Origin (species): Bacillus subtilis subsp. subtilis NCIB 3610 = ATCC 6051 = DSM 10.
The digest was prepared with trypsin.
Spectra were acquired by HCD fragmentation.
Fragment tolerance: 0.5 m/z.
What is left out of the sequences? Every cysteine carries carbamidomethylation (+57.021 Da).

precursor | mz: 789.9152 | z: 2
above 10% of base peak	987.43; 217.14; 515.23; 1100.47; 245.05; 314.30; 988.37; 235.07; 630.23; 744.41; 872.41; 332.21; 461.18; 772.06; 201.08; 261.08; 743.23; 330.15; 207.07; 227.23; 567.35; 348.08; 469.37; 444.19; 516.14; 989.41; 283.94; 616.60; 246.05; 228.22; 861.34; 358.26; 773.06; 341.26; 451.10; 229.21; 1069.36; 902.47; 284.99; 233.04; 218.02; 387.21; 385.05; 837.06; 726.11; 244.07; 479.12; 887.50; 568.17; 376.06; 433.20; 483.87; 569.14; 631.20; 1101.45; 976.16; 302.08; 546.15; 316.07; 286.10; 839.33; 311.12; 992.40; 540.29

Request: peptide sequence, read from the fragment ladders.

From precursor m/z 789.9152 and charge 2+, the neutral mass comes to 1577.816 Da.

The y ladder begins at 19.018 (water plus a proton) and is read from the C-terminus:
y? 387.21: +368.19 = an unresolved gap
y? 444.19: +56.98 = G
y? 515.23: +71.04 = A
y? 630.23: +115.00 = D
y? 743.23: +113.00 = L/I
y? 872.41: +129.18 = E
y? 987.43: +115.02 = D
y? 1100.47: +113.04 = L/I
Subtract the last y ion from the whole peptide (MH+): 478.35 = an unresolved gap

The b-ion series, read from the N-terminus, with a start of 1.007 (one proton):
b2 245.05: +244.04 = maybe D + E, or F + P, or L/I + M, or M(+15.99) + P; order not shown
b3 332.21: +87.16 = S
b4 479.12: +146.91 = F

Reading, N- to C-terminus: <gap 244.04>SFLDELDAG<gap 368.19> (unresolved stretches are given as masses). L is written for L/I.

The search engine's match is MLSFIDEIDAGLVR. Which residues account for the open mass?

244.04 Da is ML, whose residues add up to 244.125.
368.19 Da is LVR, whose residues add up to 368.254.
The whole peptide comes to 1577.812 Da, against 1577.816 measured.

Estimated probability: 0.99
Fragment annotation: 387.21 y3; 444.19 y4; 515.23 y5; 630.23 y6; 743.23 y7; 872.41 y8; 987.43 y9; 1100.47 y10; 245.05 b2; 332.21 b3; 479.12 b4; 461.18 b4-H2O; 217.14 a2; 451.10 a4; 516.14 y5 iso1; 631.20 y6 iso1; 988.37 y9 iso1; 1101.45 y10 iso1